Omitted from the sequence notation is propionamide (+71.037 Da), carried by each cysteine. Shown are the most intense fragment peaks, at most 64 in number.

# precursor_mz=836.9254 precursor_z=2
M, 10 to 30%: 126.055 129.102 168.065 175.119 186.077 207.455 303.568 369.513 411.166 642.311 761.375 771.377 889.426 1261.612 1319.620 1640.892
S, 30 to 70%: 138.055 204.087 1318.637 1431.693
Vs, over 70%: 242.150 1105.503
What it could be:
* IQLGGVSEQTEDLQR, confident
PTMs: none
Formula: C69H117N21O27
Intensity explained: 59%
Observed mass: 1671.836 Da
Stretches of unproven order: I1-Q2, G5-V6, S7-E8, T10-Q14
Annotated peaks:
242.150	b2
1105.503	y9
1318.637	y12
1431.693	y13
175.119	y1
1261.612	y11
771.377	y14-H2O^2
889.426	y7
642.311	y5-H2O
761.375	y6

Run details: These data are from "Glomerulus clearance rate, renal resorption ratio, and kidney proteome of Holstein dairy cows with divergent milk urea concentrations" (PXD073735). The sample derives from Bos taurus. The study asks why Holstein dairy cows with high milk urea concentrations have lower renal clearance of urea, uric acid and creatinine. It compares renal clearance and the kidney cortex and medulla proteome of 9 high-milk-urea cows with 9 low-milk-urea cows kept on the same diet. Sample conditions: strain: German Holstein; material: kidney cortex and medulla; medium: total mixed ration, 15% crude protein. The digestion used trypsin. The mass spectrometer was Q Exactive HF.